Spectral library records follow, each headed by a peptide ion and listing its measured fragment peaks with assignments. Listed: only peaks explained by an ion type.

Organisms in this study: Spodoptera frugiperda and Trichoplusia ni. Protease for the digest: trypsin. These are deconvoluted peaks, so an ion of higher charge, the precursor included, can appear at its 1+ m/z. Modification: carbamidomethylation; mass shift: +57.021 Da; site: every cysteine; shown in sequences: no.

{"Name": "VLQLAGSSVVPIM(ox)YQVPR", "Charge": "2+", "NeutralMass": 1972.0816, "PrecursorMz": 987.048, "msms": [[1568.883, 11, "y15-CH4SO"], [1519.795, 12, "y14"], [1455.796, 29, "y14-CH4SO"], [1448.754, 22, "y13"], [1391.735, 7, "y12"], [1384.759, 49, "y13-CH4SO"], [1327.739, 15, "y12-CH4SO"], [1304.704, 8, "y11"], [1240.705, 22, "y11-CH4SO"], [1217.673, 8, "y10"], [1153.673, 19, "y10-CH4SO"], [1118.604, 25, "y9"], [1054.605, 44, "y9-CH4SO"], [1019.533, 61, "y8"], [955.536, 100, "y8-CH4SO"], [748.369, 4, "internal-PIM(ox)YQV"], [738.416, 5, "b8-H2O"], [662.369, 9, "y5"], [525.341, 10, "b5"], [499.300, 5, "y4"], [454.306, 13, "b4"], [426.270, 7, "internal-LQLA"], [383.229, 8, "internal-SVVP"], [371.240, 8, "y3"], [355.234, 12, "internal-LQL"], [341.218, 76, "b3"], [313.187, 14, "internal-QLA"], [272.172, 48, "y2"], [255.146, 11, "y2-NH3"], [242.150, 45, "internal-LAG"], [213.160, 27, "b2"], [185.165, 23, "a2"], [175.119, 17, "y1"], [136.076, 20, "Y immonium"]]}
Assignment confidence: 99%

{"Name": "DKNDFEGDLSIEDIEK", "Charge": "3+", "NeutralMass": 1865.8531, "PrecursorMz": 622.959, "msms": [[921.356, 65, "b8"], [903.339, 12, "b8-H2O"], [833.425, 100, "y7"], [749.309, 14, "b6"], [746.393, 55, "y6"], [633.307, 80, "y5"], [620.266, 19, "b5"], [504.267, 37, "y4"], [473.198, 32, "b4"], [445.192, 28, "internal-SIED"], [389.239, 26, "y3"], [377.144, 15, "internal-NDF"], [358.162, 45, "internal-IED"], [276.155, 36, "y2"], [258.145, 41, "y2-H2O"], [226.119, 23, "b2-H2O"], [147.113, 69, "y1"], [130.086, 41, "y1-NH3"], [129.102, 83, "y1-H2O"], [120.081, 100, "F immonium"]]}
Assignment confidence: 99%

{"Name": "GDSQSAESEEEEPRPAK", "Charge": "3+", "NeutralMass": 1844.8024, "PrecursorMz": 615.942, "msms": [[1569.703, 8, "y14-NH3"], [1568.718, 2, "y14-H2O"], [1458.665, 25, "y13"], [1440.649, 4, "y13-H2O"], [1371.638, 14, "y12"], [1300.601, 20, "y11"], [1282.588, 17, "y11-H2O"], [1171.556, 57, "y10"], [1154.530, 3, "y10-NH3"], [1153.547, 5, "y10-H2O"], [1084.525, 22, "y9"], [1066.515, 10, "y9-H2O"], [955.481, 37, "y8"], [937.468, 16, "y8-H2O"], [826.440, 30, "y7"], [809.419, 2, "y7-NH3"], [808.430, 7, "y7-H2O"], [784.863, 2, "y14-H2O^2+"], [744.272, 2, "b8-H2O"], [697.398, 18, "y6"], [679.387, 6, "y6-H2O"], [568.356, 100, "y5"], [475.168, 4, "internal-ESEE"], [471.303, 4, "y4"], [422.249, 2, "internal-PRPA"], [413.723, 2, "y7^2+"], [388.135, 4, "internal-EEE"], [375.150, 3, "internal-SAES"], [346.124, 8, "internal-ESE"], [328.113, 8, "internal-ESE-H2O"], [315.202, 13, "y3"], [288.118, 12, "internal-SAE"], [270.108, 6, "internal-SAE-H2O"], [260.086, 8, "b3"], [254.161, 8, "internal-PR"], [242.076, 11, "b3-H2O"], [218.149, 2, "y2"], [217.082, 16, "internal-ES"], [216.097, 26, "internal-SQ"], [203.066, 3, "internal-DS"], [201.087, 13, "internal-AE"], [199.071, 16, "internal-ES-H2O"], [198.087, 10, "internal-SQ-H2O"], [189.087, 7, "internal-ES-CO"], [185.056, 2, "internal-DS-H2O"], [175.071, 3, "internal-DS-CO"], [173.091, 7, "internal-AE-CO"], [173.055, 24, "b2"], [159.076, 21, "internal-SA"], [147.112, 10, "y1"], [145.061, 12, "a2"], [131.081, 18, "internal-SA-CO"], [130.086, 7, "y1-NH3"], [129.102, 6, "y1-H2O"]]}
Assignment confidence: 99%

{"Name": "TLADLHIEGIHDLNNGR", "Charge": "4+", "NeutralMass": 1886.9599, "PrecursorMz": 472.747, "msms": [[1673.838, 10, "y15"], [1655.825, 2, "y15-H2O"], [1602.804, 4, "y14"], [1584.779, 3, "y14-H2O"], [1487.774, 9, "y13"], [1374.688, 27, "y12"], [1356.671, 3, "y12-H2O"], [1237.629, 24, "y11"], [1219.608, 2, "y11-H2O"], [1124.544, 17, "y10"], [1106.532, 11, "y10-H2O"], [995.498, 13, "y9"], [825.396, 47, "y7"], [808.371, 3, "y7-NH3"], [688.338, 42, "y6"], [679.339, 4, "y12-NH3^2+"], [573.311, 25, "y5"], [460.226, 14, "y4"], [437.214, 12, "internal-ADLH"], [366.176, 5, "internal-DLH"], [364.235, 2, "internal-LHI"], [346.183, 4, "y3"], [300.156, 14, "internal-LAD"], [253.093, 7, "internal-HD"], [251.150, 23, "internal-LH"], [243.134, 9, "internal-IE"], [232.140, 2, "y2"], [229.118, 2, "internal-DL"], [228.134, 4, "internal-LN"], [223.155, 14, "internal-LH-CO"], [215.139, 21, "b2"], [201.124, 5, "internal-DL-CO"], [200.139, 11, "internal-LN-CO"], [197.129, 3, "b2-H2O"], [187.144, 100, "a2"], [187.072, 6, "internal-AD"], [185.129, 3, "internal-LA"], [175.119, 9, "y1"], [171.113, 6, "internal-GI"], [159.077, 2, "internal-AD-CO"], [158.092, 3, "y1-NH3"], [157.134, 4, "internal-LA-CO"], [143.118, 23, "internal-GI-CO"], [110.072, 88, "H immonium"]]}
Assignment confidence: 99%

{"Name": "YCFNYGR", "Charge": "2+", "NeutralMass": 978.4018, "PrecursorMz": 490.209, "msms": [[816.346, 23, "y6"], [656.316, 44, "y5"], [639.290, 3, "y5-NH3"], [509.248, 15, "y4"], [492.218, 5, "y4-NH3"], [422.149, 2, "internal-CFN"], [395.203, 6, "y3"], [378.177, 5, "y3-NH3"], [324.101, 5, "b2"], [232.141, 5, "y2"], [215.114, 2, "y2-NH3"], [175.119, 20, "y1"], [158.093, 7, "y1-NH3"], [136.076, 100, "Y immonium"], [133.043, 29, "C(cam) immonium"], [120.081, 15, "F immonium"], [112.087, 2, "R-NH3 immonium"]]}
Assignment confidence: 99%

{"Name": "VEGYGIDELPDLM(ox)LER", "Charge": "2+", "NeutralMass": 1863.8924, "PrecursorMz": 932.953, "msms": [[1572.789, 7, "y14-CH4SO"], [1416.707, 16, "y12"], [1359.688, 8, "y11"], [1352.709, 47, "y12-CH4SO"], [1295.693, 15, "y11-CH4SO"], [1246.595, 42, "y10"], [1182.600, 76, "y10-CH4SO"], [1131.569, 15, "y9"], [1002.530, 22, "y8"], [938.534, 26, "y8-CH4SO"], [889.443, 93, "y7"], [825.447, 100, "y7-CH4SO"], [677.364, 23, "y5"], [613.368, 36, "y5-CH4SO"], [506.227, 7, "b5"], [500.280, 5, "y4-CH4SO"], [488.214, 6, "b5-H2O"], [478.231, 8, "a5"], [449.205, 8, "b4"], [421.207, 25, "a4"], [417.249, 8, "y3"], [415.181, 8, "internal-GIDE"], [407.157, 9, "internal-EGYG"], [358.161, 16, "internal-IDE"], [350.134, 7, "internal-EGY"], [332.125, 15, "internal-EGY-H2O"], [304.163, 5, "y2"], [286.140, 64, "b3"], [278.114, 17, "internal-GYG"], [229.118, 58, "b2"], [201.123, 42, "a2"], [175.119, 49, "y1"], [136.076, 45, "Y immonium"]]}
Assignment confidence: 99%